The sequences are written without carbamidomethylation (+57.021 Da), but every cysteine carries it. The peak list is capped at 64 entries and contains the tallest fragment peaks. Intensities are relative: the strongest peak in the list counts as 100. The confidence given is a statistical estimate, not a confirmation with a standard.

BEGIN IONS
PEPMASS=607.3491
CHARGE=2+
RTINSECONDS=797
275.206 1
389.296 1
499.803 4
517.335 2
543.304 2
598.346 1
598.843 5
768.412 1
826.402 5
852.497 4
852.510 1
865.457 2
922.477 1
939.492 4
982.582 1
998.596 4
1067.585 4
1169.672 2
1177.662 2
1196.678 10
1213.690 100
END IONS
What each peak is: 275.206 (y2 +KK), 517.335 (y4 +EI), 998.596 (y8), 499.803 (y8 2+), 826.402 (b7), 939.492 (b8 +I), 1067.585 (b9 +K), 922.477 (b8-NH3), 598.346 (parent-H2O 2+), 598.843 (parent-NH3 2+), 1213.690 (parent)
Best hit: NTPDRLEIKK
Confidence: high
Calculated monoisotopic mass: 1212.6826 Da
Mass error: +0.8 ppm
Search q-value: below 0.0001
Protein's organism: Flavobacterium johnsoniae
Neutral mass: 1212.684 Da

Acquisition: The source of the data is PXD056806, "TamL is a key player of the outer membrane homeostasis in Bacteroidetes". The sample originates from Flavobacterium johnsoniae. Experimental condition: medium: CYE medium. Proteolysis: trypsin. Acquired on timsTOF Pro.